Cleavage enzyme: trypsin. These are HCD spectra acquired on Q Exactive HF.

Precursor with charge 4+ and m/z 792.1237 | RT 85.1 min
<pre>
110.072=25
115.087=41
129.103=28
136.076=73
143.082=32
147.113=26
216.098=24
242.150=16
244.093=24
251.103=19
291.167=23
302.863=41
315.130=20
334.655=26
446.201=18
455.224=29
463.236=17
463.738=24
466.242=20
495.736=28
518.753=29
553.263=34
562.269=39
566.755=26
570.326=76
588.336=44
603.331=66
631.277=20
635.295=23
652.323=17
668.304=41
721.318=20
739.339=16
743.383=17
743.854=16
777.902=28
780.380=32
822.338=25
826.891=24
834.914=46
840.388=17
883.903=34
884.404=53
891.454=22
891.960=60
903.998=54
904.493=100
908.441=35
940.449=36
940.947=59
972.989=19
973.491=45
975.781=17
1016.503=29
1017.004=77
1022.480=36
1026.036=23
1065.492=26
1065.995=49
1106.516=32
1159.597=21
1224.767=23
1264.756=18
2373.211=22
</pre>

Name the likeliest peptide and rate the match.
  AAVSHWQQQSYLDSGIHSGATTTAPS[Phospho]LSGK [very likely]
  AAVSHWQQQSYLDSGIHSGATTTAPSLS[Phospho]GK [long shot]

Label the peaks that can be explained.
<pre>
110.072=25 [H immonium]
115.087=41 [a(2)]
129.103=28 [y(1)-H2O]
136.076=73 [Y immonium]
143.082=32 [b(2)]
147.113=26 [y(1)]
216.098=24 [internal QS]
242.150=16 [b(3)]
244.093=24 [?]
251.103=19 [internal SY]
291.167=23 [y(3)]
302.863=41 [?]
315.130=20 [?]
334.655=26 [y(6)^2]
446.201=18 [?]
455.224=29 [?]
463.236=17 [?]
463.738=24 [?]
466.242=20 [b(5)]
495.736=28 [?]
518.753=29 [b(9)^2]
553.263=34 [b(10)-H2O^2]
562.269=39 [b(10)^2]
566.755=26 [?]
570.326=76 [y(6)-H3PO4]
588.336=44 [?]
603.331=66 [?]
631.277=20 [?]
635.295=23 [?]
652.323=17 [b(6)]
668.304=41 [y(6)]
721.318=20 [?]
739.339=16 [y(7)]
743.383=17 [?]
743.854=16 [?]
777.902=28 [?]
780.380=32 [b(7)]
822.338=25 [?]
826.891=24 [?]
834.914=46 [y(18)-H3PO4^2]
840.388=17 [y(8)]
883.903=34 [y(18)^2]
884.404=53 [y(18)^2 13C]
891.454=22 [y(19)-H3PO4^2]
891.960=60 [?]
903.998=54 [?]
904.493=100 [?]
908.441=35 [b(8)]
940.449=36 [y(19)^2]
940.947=59 [y(19)^2 13C]
972.989=19 [y(20)-H3PO4^2]
973.491=45 [?]
975.781=17 [?]
1016.503=29 [y(21)-H3PO4^2]
1017.004=77 [?]
1022.480=36 [?]
1026.036=23 [?]
1065.492=26 [y(21)^2]
1065.995=49 [y(21)^2 13C]
1106.516=32 [?]
1159.597=21 [y(13)-H3PO4]
1224.767=23 [?]
1264.756=18 [?]
2373.211=22 [?]
</pre>

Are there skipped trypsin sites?
No site was missed.